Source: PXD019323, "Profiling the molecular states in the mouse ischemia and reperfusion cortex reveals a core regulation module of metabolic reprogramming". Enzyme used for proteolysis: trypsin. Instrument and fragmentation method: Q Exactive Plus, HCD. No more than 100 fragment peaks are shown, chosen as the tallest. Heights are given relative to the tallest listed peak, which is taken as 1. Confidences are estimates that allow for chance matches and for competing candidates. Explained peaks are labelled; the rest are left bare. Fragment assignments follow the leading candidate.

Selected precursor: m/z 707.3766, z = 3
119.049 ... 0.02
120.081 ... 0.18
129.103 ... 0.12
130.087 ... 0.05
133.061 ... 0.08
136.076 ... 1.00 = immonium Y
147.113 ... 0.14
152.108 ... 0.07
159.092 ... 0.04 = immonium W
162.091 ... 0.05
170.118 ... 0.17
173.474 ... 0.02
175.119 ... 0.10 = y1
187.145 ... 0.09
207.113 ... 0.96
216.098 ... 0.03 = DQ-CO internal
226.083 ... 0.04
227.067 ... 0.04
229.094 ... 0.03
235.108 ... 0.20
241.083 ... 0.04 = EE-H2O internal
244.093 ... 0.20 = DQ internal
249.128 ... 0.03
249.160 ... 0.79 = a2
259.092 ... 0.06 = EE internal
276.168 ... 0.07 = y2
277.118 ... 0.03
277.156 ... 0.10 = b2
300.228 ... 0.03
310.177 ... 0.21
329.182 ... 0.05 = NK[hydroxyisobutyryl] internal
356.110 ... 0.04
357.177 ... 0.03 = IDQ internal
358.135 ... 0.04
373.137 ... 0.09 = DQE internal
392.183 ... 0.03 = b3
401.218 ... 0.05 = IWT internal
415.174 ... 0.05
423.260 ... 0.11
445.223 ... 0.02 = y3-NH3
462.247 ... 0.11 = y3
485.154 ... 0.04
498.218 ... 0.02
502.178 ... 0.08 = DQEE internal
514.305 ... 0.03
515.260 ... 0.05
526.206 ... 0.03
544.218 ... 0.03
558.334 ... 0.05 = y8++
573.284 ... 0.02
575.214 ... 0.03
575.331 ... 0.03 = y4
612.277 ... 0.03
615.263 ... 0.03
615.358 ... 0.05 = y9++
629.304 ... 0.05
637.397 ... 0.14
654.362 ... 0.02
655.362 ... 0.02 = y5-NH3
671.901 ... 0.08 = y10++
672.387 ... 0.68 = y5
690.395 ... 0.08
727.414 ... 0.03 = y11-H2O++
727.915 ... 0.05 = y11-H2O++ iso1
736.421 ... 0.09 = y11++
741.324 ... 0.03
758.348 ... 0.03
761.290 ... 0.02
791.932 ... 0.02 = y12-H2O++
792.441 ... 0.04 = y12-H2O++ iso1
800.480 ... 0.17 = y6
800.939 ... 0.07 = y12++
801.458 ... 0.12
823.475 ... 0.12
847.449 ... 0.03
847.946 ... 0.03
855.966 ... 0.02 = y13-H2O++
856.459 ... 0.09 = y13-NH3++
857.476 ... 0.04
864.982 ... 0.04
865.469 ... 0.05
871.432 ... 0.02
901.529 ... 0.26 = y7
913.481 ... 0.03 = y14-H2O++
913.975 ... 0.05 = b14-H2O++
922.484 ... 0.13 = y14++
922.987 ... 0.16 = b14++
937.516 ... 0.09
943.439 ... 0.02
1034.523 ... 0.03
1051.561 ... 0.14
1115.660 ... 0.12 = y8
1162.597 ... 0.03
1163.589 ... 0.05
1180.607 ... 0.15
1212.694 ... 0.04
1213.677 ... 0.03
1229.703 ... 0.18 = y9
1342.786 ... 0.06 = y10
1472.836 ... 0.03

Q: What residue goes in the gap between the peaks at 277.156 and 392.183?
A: The observed gap, 115.027, agrees with the residue mass of aspartate (D), 115.027.

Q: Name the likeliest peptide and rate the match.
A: YIDQEELNK[hydroxyisobutyryl]TKPIWTR - 90%

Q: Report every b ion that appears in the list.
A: b2, b3 and b14.

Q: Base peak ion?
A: The peak at m/z 136.076 is the ion immonium Y, which here means the immonium ion of tyrosine.